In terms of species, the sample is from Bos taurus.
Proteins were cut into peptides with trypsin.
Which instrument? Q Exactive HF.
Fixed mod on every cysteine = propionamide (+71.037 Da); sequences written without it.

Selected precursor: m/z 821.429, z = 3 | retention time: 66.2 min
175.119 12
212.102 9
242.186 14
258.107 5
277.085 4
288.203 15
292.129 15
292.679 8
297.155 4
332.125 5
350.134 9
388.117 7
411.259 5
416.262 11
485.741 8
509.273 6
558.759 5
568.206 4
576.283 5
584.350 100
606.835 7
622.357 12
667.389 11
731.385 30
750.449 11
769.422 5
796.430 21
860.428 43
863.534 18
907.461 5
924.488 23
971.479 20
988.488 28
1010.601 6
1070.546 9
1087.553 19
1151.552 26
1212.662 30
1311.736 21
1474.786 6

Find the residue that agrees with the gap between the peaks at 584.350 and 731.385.
The residue mass of methionine (M) with oxidation is 147.035, which matches the gap of 147.035.

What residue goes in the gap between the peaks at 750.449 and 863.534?
gap=113.085; residue=leucine or isoleucine (L/I); residue mass=113.084

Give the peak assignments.
175.119 → y1
212.102 → int(PN)
242.186 → b2
258.107 → int(QE)
277.085 → int(EM(+15.99))
288.203 → y2
292.129 → int(YQ)
292.679 → y5 2+
297.155 → int(PAQ)
332.125 → int(FSD-H2O)
350.134 → int(FSD)
411.259 → int(PSLI)
416.262 → y3
485.741 → y8-H2O 2+
509.273 → int(PNPSL)
568.206 → int(YQEM(+15.99))
576.283 → y9 2+
584.350 → y5
606.835 → b11 2+
622.357 → int(PNPSLI)
667.389 → y6-CH4SO
731.385 → y6
750.449 → b7
796.430 → y7-CH4SO
860.428 → y7
863.534 → b8
924.488 → y8-CH4SO
988.488 → y8
1010.601 → b9
1087.553 → y9-CH4SO
1151.552 → y9
1212.662 → b11
1311.736 → b12
1474.786 → b13

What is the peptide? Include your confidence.
LKPNPSLIFSDVYQEM(+15.99)PAQLR - 99%

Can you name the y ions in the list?
y1, y2, y3, y5, y6, y7, y8 and y9.

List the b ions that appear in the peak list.
b2, b7, b8, b9, b11, b12 and b13.

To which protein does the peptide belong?
2-oxoisovalerate dehydrogenase subunit alpha, mitochondrial (BCKDHA, P11178), residues 411 to 431.